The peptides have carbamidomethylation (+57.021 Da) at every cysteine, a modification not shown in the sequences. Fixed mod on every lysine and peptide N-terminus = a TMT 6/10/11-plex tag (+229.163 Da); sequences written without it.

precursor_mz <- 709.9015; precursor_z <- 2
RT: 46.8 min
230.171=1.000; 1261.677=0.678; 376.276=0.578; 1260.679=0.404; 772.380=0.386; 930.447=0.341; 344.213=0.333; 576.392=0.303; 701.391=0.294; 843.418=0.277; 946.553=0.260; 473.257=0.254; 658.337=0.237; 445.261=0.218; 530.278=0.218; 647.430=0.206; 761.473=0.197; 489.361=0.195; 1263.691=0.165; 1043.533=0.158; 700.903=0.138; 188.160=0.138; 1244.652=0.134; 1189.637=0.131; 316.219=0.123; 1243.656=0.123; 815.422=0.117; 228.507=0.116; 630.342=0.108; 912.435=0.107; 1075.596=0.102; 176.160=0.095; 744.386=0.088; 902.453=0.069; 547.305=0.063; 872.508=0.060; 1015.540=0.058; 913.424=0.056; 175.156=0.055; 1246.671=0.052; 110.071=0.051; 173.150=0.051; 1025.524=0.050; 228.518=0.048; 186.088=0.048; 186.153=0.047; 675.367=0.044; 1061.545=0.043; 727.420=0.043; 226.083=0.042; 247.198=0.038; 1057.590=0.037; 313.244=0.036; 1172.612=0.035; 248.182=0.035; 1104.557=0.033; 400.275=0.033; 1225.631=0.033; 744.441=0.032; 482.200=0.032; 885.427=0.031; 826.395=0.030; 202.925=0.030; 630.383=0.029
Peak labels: 376.276 -> y1, 489.361 -> y2, 576.392 -> y3, 647.430 -> y4, 761.473 -> y5, 946.553 -> y7, 1075.596 -> y8, 344.213 -> b1, 473.257 -> b2, 530.278 -> b3, 658.337 -> b4, 772.380 -> b5, 843.418 -> b6, 930.447 -> b7, 1043.533 -> b8, 744.441 -> y5-NH3, 872.508 -> y6-NH3, 1057.590 -> y8-H2O, 826.395 -> b6-NH3, 912.435 -> b7-H2O, 913.424 -> b7-NH3, 1025.524 -> b8-H2O, 316.219 -> a1, 630.342 -> a4, 744.386 -> a5, 815.422 -> a6, 902.453 -> a7, 1015.540 -> a8, 700.903 -> parent-H2O(2+), 701.391 -> parent-NH3(2+), 186.088 -> int GQ, 230.171 -> whole tag
Assignment: NEGQNASIK
Conf.: 0.99
Modified residues: only the fixed ones | Elemental formula: C54[13C]8H105N15[15N]2O20 | Theoretical neutral mass: 1417.7931 Da | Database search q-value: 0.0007 | Protein's organism: Saccharomyces cerevisiae | Neutral mass: 1417.788 Da

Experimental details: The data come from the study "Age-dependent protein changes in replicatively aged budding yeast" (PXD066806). The sample was prepared from Saccharomyces cerevisiae. Recorded for this sample: strain: BY4743 (diploid); material: isolated nuclei. Digestion protease: trypsin. Spectra from Q Exactive.